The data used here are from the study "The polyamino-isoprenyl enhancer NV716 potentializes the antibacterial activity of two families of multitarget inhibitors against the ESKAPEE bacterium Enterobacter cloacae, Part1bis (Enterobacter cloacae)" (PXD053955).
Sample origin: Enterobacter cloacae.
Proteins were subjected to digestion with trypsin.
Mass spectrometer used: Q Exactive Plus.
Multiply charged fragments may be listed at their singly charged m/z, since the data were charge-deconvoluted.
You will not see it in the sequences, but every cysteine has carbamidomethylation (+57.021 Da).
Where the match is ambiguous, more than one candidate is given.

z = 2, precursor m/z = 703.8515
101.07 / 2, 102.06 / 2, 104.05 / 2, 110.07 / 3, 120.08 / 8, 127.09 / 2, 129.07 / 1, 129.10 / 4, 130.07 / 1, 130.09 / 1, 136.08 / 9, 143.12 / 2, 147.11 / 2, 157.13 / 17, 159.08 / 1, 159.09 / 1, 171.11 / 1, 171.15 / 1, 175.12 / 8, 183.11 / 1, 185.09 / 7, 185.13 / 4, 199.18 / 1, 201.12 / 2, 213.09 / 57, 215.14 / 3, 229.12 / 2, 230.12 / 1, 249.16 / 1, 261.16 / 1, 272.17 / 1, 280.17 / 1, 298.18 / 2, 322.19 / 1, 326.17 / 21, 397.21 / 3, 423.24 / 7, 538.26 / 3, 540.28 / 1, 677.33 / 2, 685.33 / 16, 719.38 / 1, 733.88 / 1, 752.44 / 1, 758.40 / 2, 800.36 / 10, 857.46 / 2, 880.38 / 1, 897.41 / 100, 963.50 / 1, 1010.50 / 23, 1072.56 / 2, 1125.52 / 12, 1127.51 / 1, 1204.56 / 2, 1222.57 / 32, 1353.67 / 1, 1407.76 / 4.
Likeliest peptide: AIPDLPDFDTFR - very high
Molecular formula: C65H95N15O20 | Precursor mass error: +0.5 ppm | Cleavages seen: 10 of 11 | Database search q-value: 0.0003
Ions assigned: imm F = 120.08 | a2 = 157.13 | y1 = 175.12 | int PD-CO = 185.09 | b2 = 185.13 | int DL-CO = 201.12 | int PD = 213.09 | int DL = 229.12 | y2 = 322.19 | int IPD = 326.17 | b4 = 397.21 | y3 = 423.24 | y4 = 538.26 | y5 = 685.33 | y6 = 800.36 | y7-NH3 = 880.38 | y7 = 897.41 | y8 = 1010.50 | y9 = 1125.52 | y10-H2O = 1204.56 | y10 = 1222.57